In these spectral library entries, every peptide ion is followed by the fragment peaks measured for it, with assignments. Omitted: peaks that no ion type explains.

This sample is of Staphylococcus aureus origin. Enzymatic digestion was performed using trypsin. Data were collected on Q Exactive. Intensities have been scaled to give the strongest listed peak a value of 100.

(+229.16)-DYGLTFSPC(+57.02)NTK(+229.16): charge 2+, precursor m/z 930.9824
    120.0810|2 = immonium F
    230.1700|75 = whole tag
    258.0905|3 = PC(+57.02) internal
    345.1968|64 = b1
    372.1335|4 = PC(+57.02)N internal
    376.2755|34 = y1
    459.3128|3 = y2-H2O
    473.1809|3 = PC(+57.02)NT internal
    477.3232|23 = y2
    480.2654|17 = a2
    508.2603|23 = b2
    537.2873|3 = a3
    565.2816|47 = b3
    574.3400|4 = y3-NH3
    591.3667|18 = y3
    650.3708|31 = a4
    678.3653|49 = b4
    761.4026|18 = b5-H2O
    779.4130|44 = b5
    830.4406|3 = y5-H2O
    831.4222|5 = y5-NH3
    848.4489|100 = y5
    898.4866|13 = a6
    917.4703|3 = y6-H2O
    926.4820|30 = b6
    935.4808|47 = y6
    985.5182|11 = a7
    995.5033|13 = b7-H2O
    1013.5139|45 = b7
    1082.5494|26 = y7
    1165.5896|2 = y8-H2O
    1183.5972|30 = y8
    1242.6023|3 = a9
    1270.5956|4 = b9
    1296.6827|5 = y9
    1353.7035|13 = y10
    1384.6393|6 = b10
    1485.6868|3 = b11
    1516.7662|14 = y11
Estimated probability: 0.99

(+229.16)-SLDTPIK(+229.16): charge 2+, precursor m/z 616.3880
    230.1699|61 = whole tag
    289.2070|9 = a1
    317.2018|27 = b1
    376.2753|47 = y1
    402.2909|7 = a2
    412.2766|1 = b2-H2O
    430.2859|14 = b2
    489.3595|6 = y2
    527.3037|2 = b3-H2O
    545.3129|100 = b3
    586.4120|59 = y3
    618.3653|8 = a4
    628.3485|4 = b4-H2O
    646.3602|32 = b4
    669.4482|3 = y4-H2O
    687.4595|65 = y4
    725.4020|2 = b5-H2O
    743.4126|4 = b5
    784.4740|3 = y5-H2O
    802.4857|14 = y5
    828.5026|7 = a6
    856.4954|12 = b6
    915.5718|10 = y6
Estimated probability: 0.99

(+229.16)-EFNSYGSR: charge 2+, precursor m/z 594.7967
    112.0873|22 = immonium R-NH3
    120.0811|12 = immonium F
    136.0758|65 = immonium Y
    158.0926|41 = y1-NH3
    175.1192|78 = y1
    230.1703|100 = whole tag
    245.1245|19 = y2-NH3
    262.1508|7 = y2
    302.1461|22 = y3-NH3
    319.1728|8 = y3
    331.2180|22 = a1
    359.2130|38 = b1
    465.2104|9 = y4-NH3
    478.2867|7 = a2
    482.2358|10 = y4
    506.2810|22 = b2
    569.2676|11 = y5
    592.3293|7 = a3
    620.3249|42 = b3
    666.2858|8 = y6-NH3
    679.3626|24 = a4
    683.3126|13 = y6
    689.3447|15 = b4-H2O
    707.3565|72 = b4
    830.3773|53 = y7
    842.4243|25 = a5
    852.4103|8 = b5-H2O
    870.4199|21 = b5
    927.4412|27 = b6
Estimated probability: 0.99

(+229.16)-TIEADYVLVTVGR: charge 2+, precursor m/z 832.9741
    112.0871|8 = immonium R-NH3
    136.0756|16 = immonium Y
    158.0923|12 = y1-NH3
    175.1189|44 = y1
    201.1232|7 = VT internal
    215.1137|9 = y2-NH3
    230.1700|100 = whole tag
    232.1403|7 = y2
    303.2227|14 = a1
    331.2181|39 = b1
    416.3066|7 = a2
    432.2560|10 = y4
    444.3018|16 = b2
    573.3441|26 = b3
    626.3695|11 = b4-H2O
    743.4783|7 = y7
    759.4075|56 = b5
    823.9662|19 = parent-H2O^2
    906.5397|60 = y8
    922.4714|48 = b6
    1021.5413|50 = b7
    1092.6040|27 = y10
    1134.6240|24 = b8
    1221.6462|27 = y11
    1233.6907|7 = b9
    1334.7313|30 = b10
Estimated probability: 0.99

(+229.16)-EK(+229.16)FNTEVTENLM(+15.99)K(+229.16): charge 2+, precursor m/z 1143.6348
    230.1701|100 = whole tag
    359.2126|14 = b1
    376.2755|44 = y1
    459.3127|30 = y2-CH4SO
    523.3109|8 = y2
    572.3967|13 = y3-CH4SO
    686.4388|17 = y4-CH4SO
    688.4758|7 = a2
    716.4698|22 = b2
    815.4819|8 = y5-CH4SO
    825.9410|8 = b10^2
    835.5431|10 = a3
    863.5381|11 = b3
    916.5301|14 = y6-CH4SO
    977.5817|14 = b4
    1015.5994|9 = y7-CH4SO
    1078.6327|6 = b5
    1111.6359|85 = parent-CH4SO^2
    1207.6721|24 = b6
    1306.7418|17 = b7
    1407.7928|9 = b8
    1536.8336|9 = b9
    1650.8733|10 = b10
    1651.8748|17 = b10 iso1
Estimated probability: 0.99